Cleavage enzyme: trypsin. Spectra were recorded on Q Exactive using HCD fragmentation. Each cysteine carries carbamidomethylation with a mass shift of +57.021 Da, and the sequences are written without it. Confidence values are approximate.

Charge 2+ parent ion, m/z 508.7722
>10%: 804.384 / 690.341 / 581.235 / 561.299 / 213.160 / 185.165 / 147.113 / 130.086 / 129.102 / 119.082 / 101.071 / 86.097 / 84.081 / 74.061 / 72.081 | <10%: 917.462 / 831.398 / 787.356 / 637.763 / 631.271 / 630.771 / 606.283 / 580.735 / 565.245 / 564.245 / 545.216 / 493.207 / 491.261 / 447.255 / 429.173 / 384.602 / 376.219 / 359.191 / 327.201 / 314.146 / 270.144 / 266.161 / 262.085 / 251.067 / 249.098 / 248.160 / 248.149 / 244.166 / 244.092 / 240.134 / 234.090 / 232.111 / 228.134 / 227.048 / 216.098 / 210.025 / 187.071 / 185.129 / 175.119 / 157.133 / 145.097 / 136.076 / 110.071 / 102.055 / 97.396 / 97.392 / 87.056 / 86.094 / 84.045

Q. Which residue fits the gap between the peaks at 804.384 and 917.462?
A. Taking the difference yields 113.078, in agreement with leucine or isoleucine (L/I), residue mass 113.084.

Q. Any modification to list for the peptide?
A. No reportable modification.

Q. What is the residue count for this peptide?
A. The peptide has 9 residues.

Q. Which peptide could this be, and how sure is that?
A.
* VLNENAQTK 0.99

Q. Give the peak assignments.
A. a2 (185.165); imm. V (72.081); imm. L/I (86.097); y7 (804.384); b2 (213.160); y1-H2O (129.102); imm. T (74.061); y6 (690.341); imm. K-NH3 (84.081); y1 (147.113); imm. Q (101.071); y1-NH3 (130.086); y5 (561.299); y2 (248.160); y4 (447.255); y7-NH3 (787.356); imm. E-H2O (84.045); internal NE-CO (216.098); imm. N (87.056); y8 (917.462); internal LN (228.134); imm. E (102.055); internal NE (244.092); b3 (327.201); internal NAQ (314.146); y3-NH3 (359.191); internal NENA (429.173); y3 (376.219)

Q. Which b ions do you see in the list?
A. b2 and b3.